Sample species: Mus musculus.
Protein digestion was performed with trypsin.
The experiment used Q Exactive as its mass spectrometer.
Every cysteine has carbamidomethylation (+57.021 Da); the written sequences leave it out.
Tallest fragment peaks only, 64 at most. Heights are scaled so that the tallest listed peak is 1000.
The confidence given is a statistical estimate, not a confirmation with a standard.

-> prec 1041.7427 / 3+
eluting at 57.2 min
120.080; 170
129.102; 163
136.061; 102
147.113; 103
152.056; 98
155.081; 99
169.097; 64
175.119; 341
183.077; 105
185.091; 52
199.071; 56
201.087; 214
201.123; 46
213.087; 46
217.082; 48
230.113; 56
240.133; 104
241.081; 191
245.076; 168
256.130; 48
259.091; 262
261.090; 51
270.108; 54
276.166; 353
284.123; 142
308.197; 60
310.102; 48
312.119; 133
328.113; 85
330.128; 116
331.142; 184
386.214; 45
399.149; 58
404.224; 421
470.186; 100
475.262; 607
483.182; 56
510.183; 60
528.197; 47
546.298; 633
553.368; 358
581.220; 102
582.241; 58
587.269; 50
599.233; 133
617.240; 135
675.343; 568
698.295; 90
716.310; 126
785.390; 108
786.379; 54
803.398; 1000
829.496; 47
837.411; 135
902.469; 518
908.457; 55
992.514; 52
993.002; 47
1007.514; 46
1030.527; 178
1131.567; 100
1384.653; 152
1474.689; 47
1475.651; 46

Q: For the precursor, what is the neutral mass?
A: That works out to 3122.206 Da: (m/z − 1.00728) × 3.

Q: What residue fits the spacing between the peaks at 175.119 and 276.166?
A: The separation is 101.047, consistent with threonine (T) at residue mass 101.048.

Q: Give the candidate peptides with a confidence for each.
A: EAEESAVCAVEDMECS(ph)DTQVQEAAQTR
Confidence: good

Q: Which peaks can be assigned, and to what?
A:
y1	175.119
b2-H2O	183.077
internal ES-H2O	199.071
b2	201.087
internal ES	217.082
internal TQ	230.113
internal EE-H2O	241.081
internal ED	245.076
internal EE	259.091
internal ME	261.090
y2	276.166
b3-H2O	312.119
b3	330.128
internal AVC	331.142
y3-H2O	386.214
y3	404.224
y4	475.262
b5-H2O	528.197
y5	546.298
b6-H2O	599.233
b6	617.240
y6	675.343
b7-H2O	698.295
b7	716.310
y7-H2O	785.390
y7-NH3	786.379
y7	803.398
y8	902.469
y9	1030.527
y10	1131.567
y13-H3PO4	1475.651

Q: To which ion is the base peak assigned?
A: The peak at m/z 803.398 is y7: the last 7 residues (QEAAQTR), charge 1+.

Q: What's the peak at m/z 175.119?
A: The peak at m/z 175.119 is assigned to y1, which represents the last residue (R), charge 1+.

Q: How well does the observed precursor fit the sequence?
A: The deviation from the calculated m/z of 1041.7457 is -2.9 ppm.

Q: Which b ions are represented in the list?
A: b2, b3, b6 and b7.